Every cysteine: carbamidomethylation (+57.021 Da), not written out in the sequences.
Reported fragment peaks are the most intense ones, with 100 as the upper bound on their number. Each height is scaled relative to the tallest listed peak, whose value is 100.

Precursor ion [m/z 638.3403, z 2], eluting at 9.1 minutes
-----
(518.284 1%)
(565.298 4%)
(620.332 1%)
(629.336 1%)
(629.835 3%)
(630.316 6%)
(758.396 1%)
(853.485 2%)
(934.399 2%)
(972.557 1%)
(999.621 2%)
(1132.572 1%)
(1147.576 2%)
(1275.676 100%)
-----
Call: CREALKLEEK 60% or none of these 40%
Neutral mass: 1274.666 Da
Labelled peaks: 1275.676 -> prec, 565.298 -> b9^2, 629.835 -> prec-NH3^2, 853.485 -> b7-H2O, 758.396 -> b6, 518.284 -> y4, 629.336 -> prec-H2O^2

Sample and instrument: organism=Homo sapiens. The digest was prepared with trypsin. Instrument | maXis.